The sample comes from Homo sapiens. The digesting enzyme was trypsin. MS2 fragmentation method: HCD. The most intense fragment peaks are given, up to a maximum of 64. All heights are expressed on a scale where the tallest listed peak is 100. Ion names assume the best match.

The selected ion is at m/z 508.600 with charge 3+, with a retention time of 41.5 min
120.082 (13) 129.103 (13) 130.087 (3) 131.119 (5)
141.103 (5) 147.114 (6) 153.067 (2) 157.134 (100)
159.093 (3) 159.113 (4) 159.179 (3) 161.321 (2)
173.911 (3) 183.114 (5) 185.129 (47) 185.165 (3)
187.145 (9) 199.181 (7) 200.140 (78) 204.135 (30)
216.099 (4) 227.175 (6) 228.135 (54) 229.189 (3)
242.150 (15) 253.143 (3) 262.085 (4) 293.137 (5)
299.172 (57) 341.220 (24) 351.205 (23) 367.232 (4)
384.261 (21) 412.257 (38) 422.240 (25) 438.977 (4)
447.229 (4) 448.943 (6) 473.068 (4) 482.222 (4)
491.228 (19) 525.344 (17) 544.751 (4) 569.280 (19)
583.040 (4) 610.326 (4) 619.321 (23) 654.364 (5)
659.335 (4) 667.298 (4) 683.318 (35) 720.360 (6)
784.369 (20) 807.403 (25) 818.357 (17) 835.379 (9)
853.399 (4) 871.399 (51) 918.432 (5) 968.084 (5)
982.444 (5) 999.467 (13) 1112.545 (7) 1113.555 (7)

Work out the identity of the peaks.
- y1 +K, 147.11
- y2 +G, 204.14
- y3 +F, 351.21
- y4 +A, 422.24
- y5 +M[Oxidation], 569.28
- y6 +N, 683.32
- y7 +T, 784.37
- y8 +S, 871.40
- y9 +Q, 999.47
- y10 +L, 1112.55
- y12^3 +NI, 447.23
- b2 +AL, 185.13
- b3 +N, 299.17
- b4 +I, 412.26
- b5 +L, 525.34
- y1-18, 129.10
- y1-17, 130.09
- y6-64, 619.32
- y8-64, 807.40
- y8-18, 853.40
- y9-17, 982.44
- y9-18^2, 491.23
- a2, 157.13
- a4, 384.26
- IL-28 internal, 199.18
- LN-28 internal, 200.14
- QS internal, 216.10
- IL internal, 227.18
- LN internal, 228.14
- LQ internal, 242.15
- NM[Oxidation] internal, 262.09
- LNI internal, 341.22
- imm F, 120.08
- y10 isotope, 1113.56

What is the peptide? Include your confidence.
ALNILQSTNM[Oxidation]AFGK
ID confidence: firm